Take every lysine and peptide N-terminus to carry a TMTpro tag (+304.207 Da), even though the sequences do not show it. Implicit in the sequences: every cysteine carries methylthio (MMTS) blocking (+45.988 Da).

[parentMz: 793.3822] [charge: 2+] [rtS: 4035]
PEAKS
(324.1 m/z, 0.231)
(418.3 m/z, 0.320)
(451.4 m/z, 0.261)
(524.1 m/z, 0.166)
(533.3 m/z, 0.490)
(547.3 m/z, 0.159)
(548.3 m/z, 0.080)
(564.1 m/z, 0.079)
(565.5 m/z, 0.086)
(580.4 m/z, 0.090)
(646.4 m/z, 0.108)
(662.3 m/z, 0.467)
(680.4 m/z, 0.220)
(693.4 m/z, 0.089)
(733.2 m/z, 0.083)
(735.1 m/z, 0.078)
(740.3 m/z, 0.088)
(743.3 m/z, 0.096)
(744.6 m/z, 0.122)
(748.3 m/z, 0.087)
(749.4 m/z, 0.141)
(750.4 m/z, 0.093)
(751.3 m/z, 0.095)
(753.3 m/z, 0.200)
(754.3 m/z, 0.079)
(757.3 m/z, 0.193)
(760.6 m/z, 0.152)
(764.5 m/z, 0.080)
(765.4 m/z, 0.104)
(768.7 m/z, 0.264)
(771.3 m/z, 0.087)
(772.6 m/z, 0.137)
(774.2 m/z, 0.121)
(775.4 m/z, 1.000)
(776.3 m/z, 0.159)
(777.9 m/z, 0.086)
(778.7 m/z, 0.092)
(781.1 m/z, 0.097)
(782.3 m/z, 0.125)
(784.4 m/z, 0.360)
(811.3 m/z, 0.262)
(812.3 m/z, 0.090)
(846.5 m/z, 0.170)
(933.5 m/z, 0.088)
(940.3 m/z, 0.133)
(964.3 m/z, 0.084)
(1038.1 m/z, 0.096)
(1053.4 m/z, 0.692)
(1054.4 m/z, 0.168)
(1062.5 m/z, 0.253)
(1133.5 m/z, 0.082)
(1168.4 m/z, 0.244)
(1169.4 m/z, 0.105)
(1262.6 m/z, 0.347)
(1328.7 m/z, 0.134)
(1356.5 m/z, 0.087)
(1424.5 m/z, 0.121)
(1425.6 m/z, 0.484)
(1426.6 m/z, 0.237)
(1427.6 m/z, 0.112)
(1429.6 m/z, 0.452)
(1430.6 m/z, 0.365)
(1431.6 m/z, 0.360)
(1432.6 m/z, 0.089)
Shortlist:
* LDIEASEAECR (prob. 0.99)
Calculated monoisotopic mass: 1584.7448 Da | Explained intensity: 47% | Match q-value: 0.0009 | Source protein: Microtubule-actin cross-linking factor 1, isoforms 1/2/3/4/5 (MACF1, Q9UPN3) | Position in protein: 5179-5189 | Neutral mass: 1584.750 Da
Assigned peaks: b4 = 775.4, y9 = 1053.4, b2 = 533.3, precursor-H2O++ = 784.4, b9 = 1262.6, b1 = 418.3, y7 = 811.3, b7 = 1062.5, y10 = 1168.4, y2 = 324.1, b4-H2O = 757.3, b5 = 846.5, y9 13C = 1054.4, y4 = 524.1, b4 13C = 776.3, y8 = 940.3, b3 = 646.4, y10 13C = 1169.4, y7 13C = 812.3, b6 = 933.5, y6 = 740.3, b8 = 1133.5

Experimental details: Sample origin: Homo sapiens. Experimental condition: strain: neuroblastoma cell line expressing inducible ALK-BirA*; material: cells; extract: streptavidin pull-down of biotinylated proteins. enzyme=trypsin. How were the spectra acquired? On Orbitrap Fusion Lumos, using CID. Fragment m/z values are accurate only to about 0.5.